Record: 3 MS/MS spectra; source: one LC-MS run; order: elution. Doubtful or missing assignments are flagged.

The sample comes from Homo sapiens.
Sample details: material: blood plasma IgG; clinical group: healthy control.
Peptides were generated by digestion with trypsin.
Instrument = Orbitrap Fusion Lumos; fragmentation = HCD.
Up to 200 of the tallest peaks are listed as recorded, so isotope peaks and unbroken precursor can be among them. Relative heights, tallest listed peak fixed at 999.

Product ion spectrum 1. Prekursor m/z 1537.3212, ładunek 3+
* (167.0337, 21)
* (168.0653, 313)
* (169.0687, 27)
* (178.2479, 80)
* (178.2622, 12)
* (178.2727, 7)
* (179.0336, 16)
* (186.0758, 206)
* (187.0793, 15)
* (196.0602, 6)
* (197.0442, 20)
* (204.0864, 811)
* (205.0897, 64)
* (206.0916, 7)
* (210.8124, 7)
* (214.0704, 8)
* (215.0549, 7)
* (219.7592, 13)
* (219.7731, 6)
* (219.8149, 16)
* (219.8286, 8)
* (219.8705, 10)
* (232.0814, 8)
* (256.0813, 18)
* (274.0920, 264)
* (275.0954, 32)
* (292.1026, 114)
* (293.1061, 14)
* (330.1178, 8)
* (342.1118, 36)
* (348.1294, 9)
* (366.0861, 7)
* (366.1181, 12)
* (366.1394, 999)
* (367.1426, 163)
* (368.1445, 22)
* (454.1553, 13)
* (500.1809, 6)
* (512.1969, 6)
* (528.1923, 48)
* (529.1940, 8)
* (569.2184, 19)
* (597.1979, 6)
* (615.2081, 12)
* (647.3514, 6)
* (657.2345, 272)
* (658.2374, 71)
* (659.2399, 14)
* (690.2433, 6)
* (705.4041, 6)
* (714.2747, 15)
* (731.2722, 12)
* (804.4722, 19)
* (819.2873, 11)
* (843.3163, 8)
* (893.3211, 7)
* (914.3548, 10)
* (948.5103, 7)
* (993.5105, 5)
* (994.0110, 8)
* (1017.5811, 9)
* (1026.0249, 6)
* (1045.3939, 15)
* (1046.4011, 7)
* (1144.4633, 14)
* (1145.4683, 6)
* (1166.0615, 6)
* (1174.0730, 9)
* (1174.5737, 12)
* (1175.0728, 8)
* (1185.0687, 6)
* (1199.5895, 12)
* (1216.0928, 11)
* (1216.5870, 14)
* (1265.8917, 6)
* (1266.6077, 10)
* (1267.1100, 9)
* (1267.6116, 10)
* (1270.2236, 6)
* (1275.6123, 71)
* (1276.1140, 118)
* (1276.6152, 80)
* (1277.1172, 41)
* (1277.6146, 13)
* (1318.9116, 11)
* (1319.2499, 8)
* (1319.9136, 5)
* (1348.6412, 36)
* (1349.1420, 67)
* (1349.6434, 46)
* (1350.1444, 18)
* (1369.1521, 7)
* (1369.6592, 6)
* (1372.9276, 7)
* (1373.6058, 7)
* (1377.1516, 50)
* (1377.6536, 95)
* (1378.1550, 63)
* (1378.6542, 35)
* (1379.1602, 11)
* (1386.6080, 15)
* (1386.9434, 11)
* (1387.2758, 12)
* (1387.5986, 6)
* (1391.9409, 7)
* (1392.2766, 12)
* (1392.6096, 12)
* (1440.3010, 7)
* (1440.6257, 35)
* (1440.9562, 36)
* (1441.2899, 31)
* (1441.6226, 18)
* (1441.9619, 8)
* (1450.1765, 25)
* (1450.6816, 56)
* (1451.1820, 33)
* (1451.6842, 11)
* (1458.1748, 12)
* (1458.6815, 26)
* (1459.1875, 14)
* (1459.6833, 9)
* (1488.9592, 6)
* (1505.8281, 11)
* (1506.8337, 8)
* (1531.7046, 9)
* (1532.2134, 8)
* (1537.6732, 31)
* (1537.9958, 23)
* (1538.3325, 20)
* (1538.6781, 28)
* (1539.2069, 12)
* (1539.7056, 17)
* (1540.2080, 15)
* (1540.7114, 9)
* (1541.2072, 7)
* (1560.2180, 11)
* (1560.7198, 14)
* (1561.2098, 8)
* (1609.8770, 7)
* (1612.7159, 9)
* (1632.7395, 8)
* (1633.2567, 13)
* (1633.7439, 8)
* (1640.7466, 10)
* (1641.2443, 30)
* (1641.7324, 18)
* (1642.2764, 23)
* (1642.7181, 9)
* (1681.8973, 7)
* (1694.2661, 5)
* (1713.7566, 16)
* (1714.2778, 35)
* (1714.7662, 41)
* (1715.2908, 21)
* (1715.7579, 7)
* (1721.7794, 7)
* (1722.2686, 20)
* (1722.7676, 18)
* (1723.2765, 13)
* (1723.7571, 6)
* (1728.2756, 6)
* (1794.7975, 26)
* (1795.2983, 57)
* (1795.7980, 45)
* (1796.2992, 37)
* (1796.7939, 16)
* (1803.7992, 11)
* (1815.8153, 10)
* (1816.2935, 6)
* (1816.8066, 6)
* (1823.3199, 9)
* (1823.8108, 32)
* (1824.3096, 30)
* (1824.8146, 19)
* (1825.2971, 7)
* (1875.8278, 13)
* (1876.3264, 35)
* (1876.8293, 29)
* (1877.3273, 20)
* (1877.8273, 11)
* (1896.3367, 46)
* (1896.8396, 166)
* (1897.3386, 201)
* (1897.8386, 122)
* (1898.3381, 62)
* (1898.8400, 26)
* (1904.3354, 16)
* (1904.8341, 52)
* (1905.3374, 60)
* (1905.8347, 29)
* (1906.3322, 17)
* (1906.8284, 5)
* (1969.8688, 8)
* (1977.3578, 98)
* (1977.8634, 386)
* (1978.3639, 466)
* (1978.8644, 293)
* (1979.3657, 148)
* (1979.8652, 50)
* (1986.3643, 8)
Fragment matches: y2 342.11; y5 615.21; y6 714.27; y9 1045.39; y10 1144.46; b8 804.47; HexNAc-2H2O 168.07; HexNAc-H2O 186.08; HexNAc 204.09; NeuAc-H2O 274.09; NeuAc 292.10; HexHexNAc 366.14; Hex2HexNAc 528.19; HexHexNAcNeuAc 657.23; Y1^2+ 1275.61; Y1+Fuc^2+ 1348.64; Y2^2+ 1377.15; Y2+Fuc^2+ 1450.18; Y3^2+ 1458.17; Y4^2+ 1539.21; HexNAc-2H2O iso1 169.07; HexNAc-H2O iso1 187.08; HexNAc iso1 205.09; HexNAc iso2 206.09; NeuAc-H2O iso1 275.10; NeuAc iso1 293.11; HexHexNAc iso1 367.14; HexHexNAc iso2 368.14; Hex2HexNAc iso1 529.19; HexHexNAcNeuAc iso1 658.24; HexHexNAcNeuAc iso2 659.24; y9 iso1 1046.40; y10 iso1 1145.47; Y1^2+ iso1 1276.11; Y1^2+ iso2 1276.62; Y1^2+ iso3 1277.12; Y1+Fuc^2+ iso1 1349.14; Y1+Fuc^2+ iso2 1349.64; Y1+Fuc^2+ iso3 1350.14; Y2^2+ iso1 1377.65; Y2^2+ iso2 1378.16; Y2^2+ iso3 1378.65; Y2+Fuc^2+ iso1 1450.68; Y2+Fuc^2+ iso2 1451.18; Y2+Fuc^2+ iso3 1451.68; Y3^2+ iso1 1458.68; Y3^2+ iso2 1459.19; Y3^2+ iso3 1459.68; Y4^2+ iso1 1539.71; Y4^2+ iso2 1540.21; Y4^2+ iso3 1540.71
Putative peptide: LAGKPTHVN(+2262.81)VSVVMAEVDGTC(+57.02)Y
Certainty: 90%
Explained intensity: 53%

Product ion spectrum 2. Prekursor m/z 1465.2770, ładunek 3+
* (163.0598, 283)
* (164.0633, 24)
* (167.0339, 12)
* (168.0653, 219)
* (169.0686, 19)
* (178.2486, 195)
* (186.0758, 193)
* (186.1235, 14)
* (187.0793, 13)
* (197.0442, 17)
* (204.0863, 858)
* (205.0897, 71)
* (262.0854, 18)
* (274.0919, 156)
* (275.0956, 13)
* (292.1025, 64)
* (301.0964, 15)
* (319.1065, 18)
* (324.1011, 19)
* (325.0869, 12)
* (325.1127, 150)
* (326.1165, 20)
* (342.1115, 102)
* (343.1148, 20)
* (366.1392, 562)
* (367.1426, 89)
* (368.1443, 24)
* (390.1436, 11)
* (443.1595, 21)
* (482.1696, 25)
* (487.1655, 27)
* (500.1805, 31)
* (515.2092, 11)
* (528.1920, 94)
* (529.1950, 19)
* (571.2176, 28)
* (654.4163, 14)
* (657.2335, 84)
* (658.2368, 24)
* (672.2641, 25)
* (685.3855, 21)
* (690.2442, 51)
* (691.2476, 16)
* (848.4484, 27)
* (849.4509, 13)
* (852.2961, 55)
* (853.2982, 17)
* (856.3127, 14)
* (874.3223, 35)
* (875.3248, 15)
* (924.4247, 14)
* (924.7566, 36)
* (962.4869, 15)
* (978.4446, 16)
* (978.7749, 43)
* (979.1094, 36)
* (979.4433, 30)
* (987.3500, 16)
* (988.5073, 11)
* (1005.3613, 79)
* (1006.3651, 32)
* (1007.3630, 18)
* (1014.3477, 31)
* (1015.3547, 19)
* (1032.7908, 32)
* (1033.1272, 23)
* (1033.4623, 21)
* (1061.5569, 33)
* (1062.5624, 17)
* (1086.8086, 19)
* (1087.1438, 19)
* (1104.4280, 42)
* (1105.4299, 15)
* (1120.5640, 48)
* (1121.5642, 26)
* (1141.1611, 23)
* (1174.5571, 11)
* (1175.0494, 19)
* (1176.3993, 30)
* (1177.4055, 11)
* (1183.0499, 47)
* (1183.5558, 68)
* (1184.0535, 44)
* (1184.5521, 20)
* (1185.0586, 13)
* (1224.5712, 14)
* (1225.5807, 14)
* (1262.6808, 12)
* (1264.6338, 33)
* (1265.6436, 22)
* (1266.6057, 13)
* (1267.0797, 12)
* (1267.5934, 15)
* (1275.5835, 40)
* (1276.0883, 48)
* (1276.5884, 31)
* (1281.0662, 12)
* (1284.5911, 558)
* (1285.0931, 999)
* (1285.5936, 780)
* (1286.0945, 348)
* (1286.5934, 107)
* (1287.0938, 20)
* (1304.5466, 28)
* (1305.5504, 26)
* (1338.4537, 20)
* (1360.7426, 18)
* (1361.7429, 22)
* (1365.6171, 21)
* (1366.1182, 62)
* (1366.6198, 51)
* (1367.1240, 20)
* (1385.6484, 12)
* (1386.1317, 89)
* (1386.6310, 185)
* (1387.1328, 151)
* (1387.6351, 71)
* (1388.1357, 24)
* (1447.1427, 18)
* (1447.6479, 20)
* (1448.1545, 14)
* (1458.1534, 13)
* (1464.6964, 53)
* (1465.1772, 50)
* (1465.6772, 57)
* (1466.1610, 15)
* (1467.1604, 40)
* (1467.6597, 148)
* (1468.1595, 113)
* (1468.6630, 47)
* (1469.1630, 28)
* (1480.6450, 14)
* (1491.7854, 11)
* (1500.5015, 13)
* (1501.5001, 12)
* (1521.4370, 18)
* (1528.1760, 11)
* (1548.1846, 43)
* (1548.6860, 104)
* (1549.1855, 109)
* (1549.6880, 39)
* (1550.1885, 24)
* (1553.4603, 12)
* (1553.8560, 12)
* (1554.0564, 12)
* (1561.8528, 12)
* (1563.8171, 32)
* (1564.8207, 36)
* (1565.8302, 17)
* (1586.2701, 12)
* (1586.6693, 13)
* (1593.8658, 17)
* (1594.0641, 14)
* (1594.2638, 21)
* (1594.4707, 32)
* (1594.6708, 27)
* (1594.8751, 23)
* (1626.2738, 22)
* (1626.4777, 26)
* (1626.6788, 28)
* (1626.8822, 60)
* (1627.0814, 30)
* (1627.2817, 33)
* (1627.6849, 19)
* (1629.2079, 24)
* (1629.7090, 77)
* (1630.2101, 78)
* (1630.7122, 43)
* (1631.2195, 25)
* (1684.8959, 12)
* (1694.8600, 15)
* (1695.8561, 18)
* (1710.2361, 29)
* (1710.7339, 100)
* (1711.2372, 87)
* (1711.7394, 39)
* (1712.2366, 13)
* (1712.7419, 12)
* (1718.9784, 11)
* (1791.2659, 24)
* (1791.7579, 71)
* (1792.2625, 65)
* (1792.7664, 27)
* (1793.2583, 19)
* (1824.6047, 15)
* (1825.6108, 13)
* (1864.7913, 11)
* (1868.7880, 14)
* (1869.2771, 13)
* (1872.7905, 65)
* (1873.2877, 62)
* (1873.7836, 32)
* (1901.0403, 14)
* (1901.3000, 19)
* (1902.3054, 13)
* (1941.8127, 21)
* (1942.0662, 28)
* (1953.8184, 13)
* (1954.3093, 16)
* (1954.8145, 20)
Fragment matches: y2 342.11; y3 443.16; y4 500.18; y5 571.22; y6 672.26; y8 874.32; y9 1005.36; y10 1104.43; y12 1304.55; b7 685.39; b8 848.45; b9 962.49; b10 1061.56; b13 1360.74; y2-H2O 324.10; y4-H2O 482.17; y8-H2O 856.31; y9-H2O 987.35; HexNAc-2H2O 168.07; HexNAc-H2O 186.08; HexNAc 204.09; HexHexNAc 366.14; Hex2HexNAc 528.19; Y2^3+ 924.42; Y3^3+ 978.44; Y0^2+ 1183.05; Y1^2+ 1284.59; Y2^2+ 1386.13; Y3^2+ 1467.16; Y4^2+ 1548.18; Y5^2+ 1629.21; int GK 186.12; int TC(+57.02) 262.09; int GTC(+57.02)-H2O 301.10; int GTC(+57.02) 319.11; int AGTC(+57.02) 390.14; HexNAc-2H2O iso1 169.07; HexNAc-H2O iso1 187.08; HexNAc iso1 205.09; y2 iso1 343.11; HexHexNAc iso1 367.14; HexHexNAc iso2 368.14; Hex2HexNAc iso1 529.20; b8 iso1 849.45; y8 iso1 875.32; Y2^3+ iso1 924.76; Y3^3+ iso1 978.77; Y3^3+ iso2 979.11; Y3^3+ iso3 979.44; y9 iso1 1006.37; y9 iso2 1007.36; b10 iso1 1062.56; y10 iso1 1105.43; Y0^2+ iso1 1183.56; Y0^2+ iso2 1184.05; Y0^2+ iso3 1184.55; Y1^2+ iso1 1285.09; Y1^2+ iso2 1285.59; Y1^2+ iso3 1286.09; y12 iso1 1305.55; b13 iso1 1361.74; Y2^2+ iso1 1386.63; Y2^2+ iso2 1387.13; Y2^2+ iso3 1387.64; Y4^2+ iso1 1548.69; Y4^2+ iso2 1549.19; Y4^2+ iso3 1549.69; Y5^2+ iso1 1629.71; Y5^2+ iso2 1630.21; Y5^2+ iso3 1630.71
Putative peptide: STGKPTLYNVSLVMSDTAGTC(+57.02)Y, glycosylated (about 2029 Da of glycan, composition uncertain)
Certainty: 90%

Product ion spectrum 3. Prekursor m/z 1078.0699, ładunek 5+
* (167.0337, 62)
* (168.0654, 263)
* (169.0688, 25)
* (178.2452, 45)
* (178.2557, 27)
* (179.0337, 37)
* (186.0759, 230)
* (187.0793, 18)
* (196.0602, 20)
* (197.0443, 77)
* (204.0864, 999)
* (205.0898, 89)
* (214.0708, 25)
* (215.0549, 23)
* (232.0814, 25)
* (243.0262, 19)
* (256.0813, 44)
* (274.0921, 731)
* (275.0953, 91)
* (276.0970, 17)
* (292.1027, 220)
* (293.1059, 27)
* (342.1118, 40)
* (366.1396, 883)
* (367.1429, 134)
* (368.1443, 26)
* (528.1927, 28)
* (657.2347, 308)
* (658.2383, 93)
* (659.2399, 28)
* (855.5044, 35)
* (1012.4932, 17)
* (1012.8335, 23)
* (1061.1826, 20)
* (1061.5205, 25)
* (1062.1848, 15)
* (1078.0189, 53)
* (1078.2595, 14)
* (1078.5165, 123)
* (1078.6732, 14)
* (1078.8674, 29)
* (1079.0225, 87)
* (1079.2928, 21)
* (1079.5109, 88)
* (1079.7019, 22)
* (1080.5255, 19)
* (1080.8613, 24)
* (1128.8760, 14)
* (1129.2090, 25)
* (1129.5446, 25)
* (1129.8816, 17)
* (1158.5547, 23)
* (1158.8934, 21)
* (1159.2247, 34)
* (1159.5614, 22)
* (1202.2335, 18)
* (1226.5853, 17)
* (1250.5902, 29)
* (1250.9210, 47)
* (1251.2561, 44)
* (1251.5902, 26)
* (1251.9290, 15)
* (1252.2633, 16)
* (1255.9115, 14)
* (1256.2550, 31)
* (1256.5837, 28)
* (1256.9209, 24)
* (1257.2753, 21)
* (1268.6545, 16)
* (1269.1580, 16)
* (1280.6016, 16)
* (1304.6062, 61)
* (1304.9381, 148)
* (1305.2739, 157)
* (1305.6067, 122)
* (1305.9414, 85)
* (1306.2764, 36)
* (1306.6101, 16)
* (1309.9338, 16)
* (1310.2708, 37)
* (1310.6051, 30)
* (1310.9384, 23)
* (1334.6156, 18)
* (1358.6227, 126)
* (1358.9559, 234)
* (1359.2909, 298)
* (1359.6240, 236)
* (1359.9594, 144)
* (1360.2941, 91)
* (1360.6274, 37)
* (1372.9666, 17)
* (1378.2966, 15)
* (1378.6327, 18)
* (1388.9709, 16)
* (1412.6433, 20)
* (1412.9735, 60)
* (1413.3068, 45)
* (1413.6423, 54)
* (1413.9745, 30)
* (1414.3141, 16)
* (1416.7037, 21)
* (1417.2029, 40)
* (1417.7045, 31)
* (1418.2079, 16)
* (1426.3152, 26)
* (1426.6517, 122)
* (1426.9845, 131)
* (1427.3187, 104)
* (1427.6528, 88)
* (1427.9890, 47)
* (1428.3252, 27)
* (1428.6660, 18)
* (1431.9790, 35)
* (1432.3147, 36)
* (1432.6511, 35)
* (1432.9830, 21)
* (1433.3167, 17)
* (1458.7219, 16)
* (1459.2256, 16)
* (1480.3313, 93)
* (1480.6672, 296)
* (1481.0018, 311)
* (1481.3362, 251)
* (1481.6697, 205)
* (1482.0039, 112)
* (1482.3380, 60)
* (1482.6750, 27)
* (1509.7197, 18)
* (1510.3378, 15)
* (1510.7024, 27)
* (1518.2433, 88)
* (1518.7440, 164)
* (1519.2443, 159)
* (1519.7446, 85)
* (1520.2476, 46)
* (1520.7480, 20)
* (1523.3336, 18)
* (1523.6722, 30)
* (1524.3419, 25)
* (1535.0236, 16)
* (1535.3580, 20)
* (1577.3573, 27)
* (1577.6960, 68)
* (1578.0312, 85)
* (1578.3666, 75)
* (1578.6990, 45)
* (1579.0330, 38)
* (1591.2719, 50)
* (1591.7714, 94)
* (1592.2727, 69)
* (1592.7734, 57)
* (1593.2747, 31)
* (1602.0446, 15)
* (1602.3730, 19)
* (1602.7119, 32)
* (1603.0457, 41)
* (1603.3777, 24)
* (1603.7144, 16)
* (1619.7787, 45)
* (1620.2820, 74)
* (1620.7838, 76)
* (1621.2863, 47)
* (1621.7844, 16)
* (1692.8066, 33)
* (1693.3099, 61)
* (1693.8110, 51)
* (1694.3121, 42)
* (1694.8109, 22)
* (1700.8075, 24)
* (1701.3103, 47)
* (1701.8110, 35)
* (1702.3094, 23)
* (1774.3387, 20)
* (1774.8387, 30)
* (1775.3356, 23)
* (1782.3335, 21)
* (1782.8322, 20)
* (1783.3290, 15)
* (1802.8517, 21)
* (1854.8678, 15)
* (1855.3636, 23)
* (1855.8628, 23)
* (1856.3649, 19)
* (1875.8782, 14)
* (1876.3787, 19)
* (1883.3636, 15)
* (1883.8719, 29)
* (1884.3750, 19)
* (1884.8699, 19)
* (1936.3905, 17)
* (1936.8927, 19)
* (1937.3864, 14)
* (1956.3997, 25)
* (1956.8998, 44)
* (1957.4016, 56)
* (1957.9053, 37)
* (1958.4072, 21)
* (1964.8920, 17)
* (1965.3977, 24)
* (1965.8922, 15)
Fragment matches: nothing assigned
Putative peptide: no confident match